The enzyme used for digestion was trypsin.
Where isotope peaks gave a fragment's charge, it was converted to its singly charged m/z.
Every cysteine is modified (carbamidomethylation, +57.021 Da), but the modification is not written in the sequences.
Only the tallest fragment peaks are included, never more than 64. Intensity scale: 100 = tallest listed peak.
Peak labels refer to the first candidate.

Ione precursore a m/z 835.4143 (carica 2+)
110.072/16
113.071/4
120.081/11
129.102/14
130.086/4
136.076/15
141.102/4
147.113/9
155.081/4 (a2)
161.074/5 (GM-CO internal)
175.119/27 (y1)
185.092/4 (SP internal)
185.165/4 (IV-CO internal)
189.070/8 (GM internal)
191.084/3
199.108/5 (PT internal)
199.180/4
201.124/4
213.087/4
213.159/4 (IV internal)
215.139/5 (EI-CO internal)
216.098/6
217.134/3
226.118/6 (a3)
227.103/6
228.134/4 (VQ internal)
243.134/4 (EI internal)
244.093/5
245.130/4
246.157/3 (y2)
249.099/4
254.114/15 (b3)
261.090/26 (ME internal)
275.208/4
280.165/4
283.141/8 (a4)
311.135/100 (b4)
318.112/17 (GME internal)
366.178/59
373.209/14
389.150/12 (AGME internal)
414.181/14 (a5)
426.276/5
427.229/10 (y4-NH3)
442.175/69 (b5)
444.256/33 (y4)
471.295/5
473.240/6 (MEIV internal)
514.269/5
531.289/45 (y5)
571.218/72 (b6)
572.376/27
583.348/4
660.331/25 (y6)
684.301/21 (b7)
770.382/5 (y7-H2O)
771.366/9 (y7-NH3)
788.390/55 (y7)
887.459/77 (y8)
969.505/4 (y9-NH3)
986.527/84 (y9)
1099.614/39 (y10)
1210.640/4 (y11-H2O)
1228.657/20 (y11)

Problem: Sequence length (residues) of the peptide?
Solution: 16 residues long.

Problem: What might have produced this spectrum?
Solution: (-17.03)-QAAGMEIVVQESPTAR (99%)